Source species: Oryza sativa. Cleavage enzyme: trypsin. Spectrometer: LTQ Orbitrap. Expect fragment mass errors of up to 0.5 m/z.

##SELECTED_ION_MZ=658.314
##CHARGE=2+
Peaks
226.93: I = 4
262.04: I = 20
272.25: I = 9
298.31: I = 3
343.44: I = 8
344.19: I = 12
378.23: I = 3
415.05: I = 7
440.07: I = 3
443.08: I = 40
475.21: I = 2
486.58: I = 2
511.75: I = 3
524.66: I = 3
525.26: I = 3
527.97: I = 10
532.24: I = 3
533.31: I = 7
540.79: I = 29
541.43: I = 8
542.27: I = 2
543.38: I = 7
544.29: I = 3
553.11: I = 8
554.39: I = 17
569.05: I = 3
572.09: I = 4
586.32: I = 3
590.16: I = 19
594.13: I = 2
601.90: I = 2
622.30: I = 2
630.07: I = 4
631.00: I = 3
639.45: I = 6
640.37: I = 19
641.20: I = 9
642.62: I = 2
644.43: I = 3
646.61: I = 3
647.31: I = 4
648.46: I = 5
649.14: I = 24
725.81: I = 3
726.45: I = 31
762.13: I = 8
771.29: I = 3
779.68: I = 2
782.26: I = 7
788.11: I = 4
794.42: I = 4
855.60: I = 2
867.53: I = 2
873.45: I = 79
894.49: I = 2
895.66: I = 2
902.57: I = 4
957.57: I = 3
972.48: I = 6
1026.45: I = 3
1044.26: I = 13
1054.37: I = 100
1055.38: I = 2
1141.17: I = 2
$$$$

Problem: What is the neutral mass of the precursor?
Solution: 1314.613 Da [(m/z − 1.00728) × 2].

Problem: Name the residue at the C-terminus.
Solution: R = arginine.

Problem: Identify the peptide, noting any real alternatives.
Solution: DDLVFGDPNAPR 99%

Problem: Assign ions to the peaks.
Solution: 272.25 is y2; 343.44 is y3; 344.19 is b3; 443.08 is b4; 554.39 is y5; 590.16 is b5; 647.31 is b6; 649.14 is precursor-H2O(2+); 726.45 is y7; 762.13 is b7; 873.45 is y8; 972.48 is y9; 1026.45 is b10-H2O; 1044.26 is b10